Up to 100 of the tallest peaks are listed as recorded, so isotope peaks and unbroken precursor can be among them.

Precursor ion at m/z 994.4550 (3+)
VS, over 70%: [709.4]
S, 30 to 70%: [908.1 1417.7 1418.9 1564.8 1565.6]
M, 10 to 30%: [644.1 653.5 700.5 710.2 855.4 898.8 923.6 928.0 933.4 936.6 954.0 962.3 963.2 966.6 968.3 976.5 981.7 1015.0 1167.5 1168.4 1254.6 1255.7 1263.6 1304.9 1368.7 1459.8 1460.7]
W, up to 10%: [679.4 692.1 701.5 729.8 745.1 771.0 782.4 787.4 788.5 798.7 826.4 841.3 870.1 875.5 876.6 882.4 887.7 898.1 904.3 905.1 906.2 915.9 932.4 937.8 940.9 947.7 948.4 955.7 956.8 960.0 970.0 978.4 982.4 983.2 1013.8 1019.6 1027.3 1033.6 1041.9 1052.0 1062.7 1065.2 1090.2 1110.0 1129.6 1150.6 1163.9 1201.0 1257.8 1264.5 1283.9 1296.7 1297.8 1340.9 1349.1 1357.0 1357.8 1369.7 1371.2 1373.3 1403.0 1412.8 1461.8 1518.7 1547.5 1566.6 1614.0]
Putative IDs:
#1 [+229.1629]-GQTGNTSGSGNNLPVNSPGDNGDDDLYS, fairly confident
Mods: a TMT 6/10/11-plex tag on the N-terminus
Elemental formula: C117[13C]4H186N35[15N]O52
Calculated mass: 2980.3121 Da
Precursor mass error: +10.4 ppm
Backbone bonds with an ion: 8 of 27
Observed mass: 2980.343 Da
Cleavage: one end was not made by the enzyme
Stretches of unproven order: G1-T6, G8-S9, G10-N12, P14-V15, P18-S28
Interpreted peaks: 709.4 [y6-H2O or b13(2+)], 788.5 [b6], 875.5 [b7], 908.1 [b17(2+)], 1019.6 [b9], 1150.6 [y11-NH3], 1167.5 [y11], 1168.4 [y11 M+1], 1254.6 [y12], 1255.7 [y12 M+1], 1304.9 [b12], 1368.7 [y13], 1369.7 [y13 M+1], 1417.7 [b13], 1418.9 [b13 M+1], 1564.8 [y15], 1565.6 [y15 M+1], 1614.0 [b15]

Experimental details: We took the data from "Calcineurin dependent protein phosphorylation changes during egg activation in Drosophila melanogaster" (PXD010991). Sample species: Drosophila melanogaster. Experimental condition: material: mature oocytes and activated unfertilized eggs (mixed in TMT set); extract: global proteome (high-pH reversed-phase fractions combined); mixed conditions: control and calcineurin-perturbed germline, oocyte and activated egg. Peptides were generated by digestion with trypsin. Mass spectrometer used: Orbitrap Fusion. Low-resolution MS/MS; allow 0.5 m/z on fragment masses.